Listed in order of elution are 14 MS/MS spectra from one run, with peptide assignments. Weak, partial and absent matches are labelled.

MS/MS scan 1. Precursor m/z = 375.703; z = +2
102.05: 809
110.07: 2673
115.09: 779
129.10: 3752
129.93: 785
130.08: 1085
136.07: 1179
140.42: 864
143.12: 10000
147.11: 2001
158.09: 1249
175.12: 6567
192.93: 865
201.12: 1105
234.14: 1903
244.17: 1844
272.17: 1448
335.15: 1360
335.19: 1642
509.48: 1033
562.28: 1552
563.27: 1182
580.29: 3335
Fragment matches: none
Possible identities: unknown

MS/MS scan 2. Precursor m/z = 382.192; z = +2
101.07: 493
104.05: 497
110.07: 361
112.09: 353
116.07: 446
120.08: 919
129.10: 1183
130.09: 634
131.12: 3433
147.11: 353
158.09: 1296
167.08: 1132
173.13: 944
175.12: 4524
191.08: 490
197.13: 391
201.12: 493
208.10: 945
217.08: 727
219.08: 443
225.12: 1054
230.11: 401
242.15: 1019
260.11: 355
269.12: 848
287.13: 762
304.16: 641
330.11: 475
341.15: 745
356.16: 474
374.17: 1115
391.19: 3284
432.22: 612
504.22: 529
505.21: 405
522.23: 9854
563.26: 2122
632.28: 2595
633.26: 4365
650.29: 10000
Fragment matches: none
Possible identities: no reliable match

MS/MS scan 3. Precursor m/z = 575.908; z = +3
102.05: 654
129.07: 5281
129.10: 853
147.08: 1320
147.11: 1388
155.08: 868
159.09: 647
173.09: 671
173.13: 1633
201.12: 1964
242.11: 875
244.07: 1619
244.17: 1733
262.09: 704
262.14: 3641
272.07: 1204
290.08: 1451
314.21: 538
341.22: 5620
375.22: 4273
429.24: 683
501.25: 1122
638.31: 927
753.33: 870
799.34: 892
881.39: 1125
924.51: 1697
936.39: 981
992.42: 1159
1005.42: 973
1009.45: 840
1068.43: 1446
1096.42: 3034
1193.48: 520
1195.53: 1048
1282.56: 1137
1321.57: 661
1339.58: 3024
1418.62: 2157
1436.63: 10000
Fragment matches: 1436.63 (y12), 341.22 (y3), 1339.58 (y11), 1418.62 (y12-H2O), 244.17 (y2), 290.08 (b2), 147.11 (y1), 272.07 (b2-H2O), 992.42 (y8-NH3), 1282.56 (y10), 881.39 (y7), 501.25 (y4), 1195.53 (y9), 638.31 (y5), 242.11 (int PGS), 753.33 (y6), 155.08 (int PG), 129.10 (y1-H2O), 1009.45 (y8), 262.09 (a2), 1321.57 (y11-H2O), 102.05 (a1), 159.09 (imm(W))
Possible identities:
- EC(cam)PGSWQQDHC(cam)PPK [0.99]
Chemical formula: C72H104N22O24S2; Bond coverage: 12 of 13

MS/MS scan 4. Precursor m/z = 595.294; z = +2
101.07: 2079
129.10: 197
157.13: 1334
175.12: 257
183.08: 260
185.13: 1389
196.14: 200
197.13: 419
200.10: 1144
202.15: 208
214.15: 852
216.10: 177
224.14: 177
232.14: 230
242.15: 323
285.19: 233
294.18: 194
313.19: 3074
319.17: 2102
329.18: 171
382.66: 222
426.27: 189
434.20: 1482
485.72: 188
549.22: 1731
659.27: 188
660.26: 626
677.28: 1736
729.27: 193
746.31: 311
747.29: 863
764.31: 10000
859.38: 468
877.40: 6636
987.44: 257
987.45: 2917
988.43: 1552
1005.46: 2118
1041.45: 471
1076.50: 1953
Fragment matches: none
Possible identities: no confident match

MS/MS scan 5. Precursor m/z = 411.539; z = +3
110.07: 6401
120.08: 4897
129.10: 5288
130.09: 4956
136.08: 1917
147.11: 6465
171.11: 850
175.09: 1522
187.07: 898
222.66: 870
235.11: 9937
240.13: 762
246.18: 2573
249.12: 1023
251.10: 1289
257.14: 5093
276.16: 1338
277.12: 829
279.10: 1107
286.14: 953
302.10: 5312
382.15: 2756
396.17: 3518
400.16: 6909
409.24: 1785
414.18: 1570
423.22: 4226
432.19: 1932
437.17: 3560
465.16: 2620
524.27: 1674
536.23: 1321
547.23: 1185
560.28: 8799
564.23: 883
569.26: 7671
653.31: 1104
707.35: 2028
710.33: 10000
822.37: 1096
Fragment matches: none
Possible identities: unknown

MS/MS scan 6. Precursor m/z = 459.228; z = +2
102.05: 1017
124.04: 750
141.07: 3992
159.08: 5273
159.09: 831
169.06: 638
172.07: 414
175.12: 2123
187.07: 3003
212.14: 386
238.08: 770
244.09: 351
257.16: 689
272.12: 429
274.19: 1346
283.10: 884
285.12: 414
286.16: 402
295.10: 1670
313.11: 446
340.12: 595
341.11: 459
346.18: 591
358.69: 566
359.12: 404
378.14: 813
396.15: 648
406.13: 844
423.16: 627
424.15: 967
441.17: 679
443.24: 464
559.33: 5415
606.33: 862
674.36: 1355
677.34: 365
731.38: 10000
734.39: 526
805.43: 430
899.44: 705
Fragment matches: 731.38 (y6), 559.33 (y4), 159.08 (a2), 187.07 (b2), 175.12 (y1), 674.36 (y5), 274.19 (y2), 102.05 (imm(E)), 159.09 (imm(W)), 257.16 (y2-NH3), 169.06 (b2-H2O), 443.24 (y3-NH3), 341.11 (b4-H2O), 359.12 (b4), 286.16 (int VW), 244.09 (b3)
Possible identities:
- GEGDVWVR [0.80]

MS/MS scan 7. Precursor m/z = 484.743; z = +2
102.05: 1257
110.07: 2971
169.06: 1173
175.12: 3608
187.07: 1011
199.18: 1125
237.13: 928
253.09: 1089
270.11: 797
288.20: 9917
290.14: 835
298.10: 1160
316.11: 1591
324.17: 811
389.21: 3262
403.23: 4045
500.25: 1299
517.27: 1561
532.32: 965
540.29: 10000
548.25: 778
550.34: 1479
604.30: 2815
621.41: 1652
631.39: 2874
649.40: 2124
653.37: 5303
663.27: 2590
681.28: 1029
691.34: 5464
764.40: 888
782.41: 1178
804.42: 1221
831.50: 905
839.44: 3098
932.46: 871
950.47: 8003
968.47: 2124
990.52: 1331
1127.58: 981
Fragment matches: 288.20 (y2), 175.12 (y1), 839.44 (y8), 663.27 (b7-H2O), 102.05 (a1), 782.41 (y7), 169.06 (b2-H2O), 681.28 (b7), 187.07 (b2), 764.40 (y7-H2O)
Possible identities:
- EGGQDPPLR [0.50]

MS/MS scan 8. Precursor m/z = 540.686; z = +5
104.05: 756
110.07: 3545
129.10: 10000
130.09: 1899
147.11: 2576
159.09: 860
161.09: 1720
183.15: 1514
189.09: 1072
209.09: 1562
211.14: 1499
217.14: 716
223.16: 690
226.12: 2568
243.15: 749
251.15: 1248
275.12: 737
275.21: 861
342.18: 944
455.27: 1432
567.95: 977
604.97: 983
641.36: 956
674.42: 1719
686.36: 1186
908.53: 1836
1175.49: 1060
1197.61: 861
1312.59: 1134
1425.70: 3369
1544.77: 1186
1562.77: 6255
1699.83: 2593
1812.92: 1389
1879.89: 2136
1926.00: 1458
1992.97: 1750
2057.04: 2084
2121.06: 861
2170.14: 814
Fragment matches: none
Possible identities: no reliable match

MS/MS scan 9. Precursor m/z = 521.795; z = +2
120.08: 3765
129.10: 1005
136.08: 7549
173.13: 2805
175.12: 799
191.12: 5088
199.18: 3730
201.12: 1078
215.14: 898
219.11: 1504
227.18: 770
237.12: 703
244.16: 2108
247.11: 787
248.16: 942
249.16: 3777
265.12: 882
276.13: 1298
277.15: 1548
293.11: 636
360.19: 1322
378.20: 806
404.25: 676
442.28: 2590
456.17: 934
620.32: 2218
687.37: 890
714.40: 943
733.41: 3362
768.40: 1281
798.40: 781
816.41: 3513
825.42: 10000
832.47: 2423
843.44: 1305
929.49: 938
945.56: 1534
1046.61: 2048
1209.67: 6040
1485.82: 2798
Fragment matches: 136.08 (imm(Y)), 199.18 (a2), 816.41 (y6), 360.19 (int YLT-H2O), 129.10 (y1-H2O), 248.16 (y2), 929.49 (y7), 456.17 (int EYY), 687.37 (y5), 378.20 (int YLT), 798.40 (y6-H2O), 227.18 (b2)
Possible identities:
- LIEYYLTK [0.80]

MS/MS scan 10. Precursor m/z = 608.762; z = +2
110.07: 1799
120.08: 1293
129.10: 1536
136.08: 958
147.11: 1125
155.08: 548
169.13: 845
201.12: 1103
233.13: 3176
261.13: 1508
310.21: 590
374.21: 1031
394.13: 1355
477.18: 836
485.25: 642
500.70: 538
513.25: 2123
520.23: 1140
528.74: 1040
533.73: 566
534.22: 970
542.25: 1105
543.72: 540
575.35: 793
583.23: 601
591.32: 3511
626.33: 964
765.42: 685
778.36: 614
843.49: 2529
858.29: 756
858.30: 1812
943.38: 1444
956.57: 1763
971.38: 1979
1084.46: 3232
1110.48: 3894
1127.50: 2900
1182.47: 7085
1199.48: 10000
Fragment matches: none
Possible identities: none found

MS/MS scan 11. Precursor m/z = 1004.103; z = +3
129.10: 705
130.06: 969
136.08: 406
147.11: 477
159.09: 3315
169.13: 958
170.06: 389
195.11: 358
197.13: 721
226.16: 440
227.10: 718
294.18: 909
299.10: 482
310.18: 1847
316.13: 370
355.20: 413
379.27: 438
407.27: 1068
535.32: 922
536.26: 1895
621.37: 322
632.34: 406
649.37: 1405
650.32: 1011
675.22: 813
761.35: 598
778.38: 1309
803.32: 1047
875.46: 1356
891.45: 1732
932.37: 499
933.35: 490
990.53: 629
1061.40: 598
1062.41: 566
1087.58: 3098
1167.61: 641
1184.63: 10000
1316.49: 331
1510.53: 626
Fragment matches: none
Possible identities: none found

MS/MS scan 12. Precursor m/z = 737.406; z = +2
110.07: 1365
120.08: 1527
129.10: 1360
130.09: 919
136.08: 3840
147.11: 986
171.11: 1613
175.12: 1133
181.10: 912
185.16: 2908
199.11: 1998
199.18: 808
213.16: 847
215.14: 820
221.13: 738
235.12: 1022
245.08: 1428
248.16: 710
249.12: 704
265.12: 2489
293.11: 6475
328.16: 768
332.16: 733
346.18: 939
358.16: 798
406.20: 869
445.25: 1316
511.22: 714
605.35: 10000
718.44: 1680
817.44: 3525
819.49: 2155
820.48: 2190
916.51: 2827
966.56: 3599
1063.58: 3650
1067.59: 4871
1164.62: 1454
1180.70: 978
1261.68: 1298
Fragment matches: none
Possible identities: no reliable match

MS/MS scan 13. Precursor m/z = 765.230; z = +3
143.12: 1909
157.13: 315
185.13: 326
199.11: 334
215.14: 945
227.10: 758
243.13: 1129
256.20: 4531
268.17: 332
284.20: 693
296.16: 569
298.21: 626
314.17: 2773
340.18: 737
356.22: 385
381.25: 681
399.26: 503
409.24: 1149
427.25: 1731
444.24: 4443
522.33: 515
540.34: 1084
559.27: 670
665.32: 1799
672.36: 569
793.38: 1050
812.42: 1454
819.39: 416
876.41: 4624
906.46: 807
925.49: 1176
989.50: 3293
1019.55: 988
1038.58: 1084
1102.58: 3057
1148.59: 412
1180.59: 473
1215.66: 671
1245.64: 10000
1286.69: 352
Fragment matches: none
Possible identities: unassigned

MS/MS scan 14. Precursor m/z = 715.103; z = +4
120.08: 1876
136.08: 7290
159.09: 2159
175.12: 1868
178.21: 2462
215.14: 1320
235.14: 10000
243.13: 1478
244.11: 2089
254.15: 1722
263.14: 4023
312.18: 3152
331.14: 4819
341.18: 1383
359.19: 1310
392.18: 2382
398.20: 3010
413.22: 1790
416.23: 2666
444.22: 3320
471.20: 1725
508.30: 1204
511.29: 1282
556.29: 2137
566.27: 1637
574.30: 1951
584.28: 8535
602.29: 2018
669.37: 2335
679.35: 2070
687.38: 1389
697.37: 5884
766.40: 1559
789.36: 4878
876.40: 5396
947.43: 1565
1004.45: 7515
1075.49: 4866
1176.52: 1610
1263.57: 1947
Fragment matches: none
Possible identities: no confident match

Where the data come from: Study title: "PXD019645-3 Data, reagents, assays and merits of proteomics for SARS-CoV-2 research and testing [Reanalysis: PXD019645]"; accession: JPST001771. The study provides deep proteomes of cell line models used in SARS-CoV-2 research (Calu-3, Caco-2, ACE2-transfected A549, Vero E6) and follows proteome changes upon SARS-CoV-2 infection of Vero E6 cells. It also builds spectral libraries for DIA and PRM assays of viral proteins. The sample: material: cells. The proteins were cleaved with trypsin. Acquired on Orbitrap Fusion Lumos.